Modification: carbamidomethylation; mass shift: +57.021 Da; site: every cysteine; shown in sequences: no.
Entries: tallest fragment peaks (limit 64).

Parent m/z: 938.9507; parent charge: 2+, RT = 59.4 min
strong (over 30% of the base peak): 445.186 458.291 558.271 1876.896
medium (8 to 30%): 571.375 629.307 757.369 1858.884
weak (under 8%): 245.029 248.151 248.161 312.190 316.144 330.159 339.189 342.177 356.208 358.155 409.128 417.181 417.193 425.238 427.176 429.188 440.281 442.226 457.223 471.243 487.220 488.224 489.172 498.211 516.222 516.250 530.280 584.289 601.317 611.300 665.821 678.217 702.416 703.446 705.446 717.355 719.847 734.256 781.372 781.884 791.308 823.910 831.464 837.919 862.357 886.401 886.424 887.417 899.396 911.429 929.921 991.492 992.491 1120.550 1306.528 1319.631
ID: SDIEIAQECEMLPITK
Confidence: confident, 99%
Other candidates: none
Modified residues: only the fixed ones | Monoisotopic mass: 1875.8958 Da | Explained intensity: 80% | Bond coverage: 12 of 15 | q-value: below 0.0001 | Stretches of unproven order: S1-D2, P13-I14, T15-K16
Peak labels: {"248.161": "y2", "312.190": "PIT internal", "316.144": "b3", "417.193": "a4", "427.176": "b4-H2O", "440.281": "y4-H2O", "442.226": "EIAQ internal", "445.186": "b4", "458.291": "y4", "471.243": "DIEI internal", "489.172": "AQEC internal", "530.280": "a5", "558.271": "b5", "571.375": "y5", "601.317": "a6", "611.300": "b6-H2O", "629.307": "b6", "702.416": "y6", "757.369": "b7", "781.372": "y13²⁺", "831.464": "y7", "837.919": "y14²⁺", "886.424": "b8", "991.492": "y8", "992.491": "y8+i", "1120.550": "y9", "1306.528": "b11", "1319.631": "y11", "1876.896": "parent"}

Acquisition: The digestion used trypsin.